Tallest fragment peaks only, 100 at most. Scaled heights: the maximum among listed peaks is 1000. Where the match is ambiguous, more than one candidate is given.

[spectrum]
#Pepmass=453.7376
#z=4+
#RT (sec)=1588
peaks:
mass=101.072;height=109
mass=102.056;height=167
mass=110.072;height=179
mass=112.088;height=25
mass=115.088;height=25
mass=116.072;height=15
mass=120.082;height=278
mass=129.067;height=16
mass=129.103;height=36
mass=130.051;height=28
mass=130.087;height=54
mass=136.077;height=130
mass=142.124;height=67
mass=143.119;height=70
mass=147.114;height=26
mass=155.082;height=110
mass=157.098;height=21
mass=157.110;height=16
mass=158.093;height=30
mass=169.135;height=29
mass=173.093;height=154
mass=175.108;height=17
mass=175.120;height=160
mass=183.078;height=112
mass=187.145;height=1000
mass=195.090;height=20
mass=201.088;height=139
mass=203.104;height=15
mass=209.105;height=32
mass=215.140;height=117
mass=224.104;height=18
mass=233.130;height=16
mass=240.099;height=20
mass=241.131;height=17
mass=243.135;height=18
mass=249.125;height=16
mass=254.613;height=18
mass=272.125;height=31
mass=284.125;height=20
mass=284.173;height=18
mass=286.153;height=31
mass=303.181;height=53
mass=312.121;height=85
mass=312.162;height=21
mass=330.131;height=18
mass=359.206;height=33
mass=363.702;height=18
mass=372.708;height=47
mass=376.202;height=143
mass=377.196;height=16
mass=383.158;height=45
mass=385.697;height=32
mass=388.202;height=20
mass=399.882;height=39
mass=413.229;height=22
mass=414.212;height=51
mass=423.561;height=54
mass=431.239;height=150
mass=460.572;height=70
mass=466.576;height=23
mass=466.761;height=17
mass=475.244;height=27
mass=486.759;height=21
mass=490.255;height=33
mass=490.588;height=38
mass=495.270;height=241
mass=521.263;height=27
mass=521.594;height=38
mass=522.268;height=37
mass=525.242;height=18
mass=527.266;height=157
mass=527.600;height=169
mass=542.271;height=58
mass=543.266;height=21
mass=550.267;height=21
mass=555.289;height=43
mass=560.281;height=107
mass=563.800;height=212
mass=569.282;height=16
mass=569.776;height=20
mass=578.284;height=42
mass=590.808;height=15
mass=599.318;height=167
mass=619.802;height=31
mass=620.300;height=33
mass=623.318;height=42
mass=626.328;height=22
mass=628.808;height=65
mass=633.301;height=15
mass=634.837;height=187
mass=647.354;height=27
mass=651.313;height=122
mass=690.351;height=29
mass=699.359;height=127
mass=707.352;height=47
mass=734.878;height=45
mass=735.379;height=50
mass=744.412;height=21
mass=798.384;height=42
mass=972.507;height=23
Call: TIEAEAAHGTVTRHYR [0.99]
Mass error: +7.6 ppm
Share of listed intensity explained: 58%
Cleavages seen: 10 of 15
Neutral mass: 1810.921 Da
Residues whose order the peaks leave open: T1-I2, T10-R13, H14-Y15
Annotated peaks: 175.120 y1, 475.244 y3, 466.761 y7 2+, 495.270 y8 2+, 563.800 y9 2+, 376.202 y9 3+, 599.318 y10 2+, 399.882 y10 3+, 634.837 y11 2+, 423.561 y11 3+, 699.359 y12 2+, 466.576 y12 3+, 734.878 y13 2+, 490.255 y13 3+, 215.140 b2, 157.110 y1-H2O, 158.093 y1-NH3, 972.507 y8-NH3, 486.759 y8-NH3 2+, 555.289 y9-NH3 2+, 590.808 y10-NH3 2+, 626.328 y11-NH3 2+, 690.351 y12-H2O 2+, 187.145 a2, 173.093 int(EA-CO), 183.078 int(EA-H2O), 195.090 int(HG), 201.088 int(EA), 209.105 int(AH), 243.135 int(IE), 272.125 int(AEA), 312.121 int(EAE-H2O), 330.131 int(EAE), 102.056 immonium E, 110.072 immonium H, 112.088 immonium R-NH3, 136.077 immonium Y, 490.588 y13 3+ M+1, 735.379 y13 2+ M+1
Likely co-fragmented peptide: TTRYEFEQQR/3 at m/z 453.22, with 203.104 b2, 303.181 y2, 359.206 b3, 431.239 y3, 522.268 b4, 560.281 y4, 651.313 b5, 707.352 y5, 798.384 b6

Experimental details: The sample comes from Homo sapiens. The sample: method: Q Exactive, LC-MS/MS. The protease used was trypsin. MS2 fragmentation method: HCD.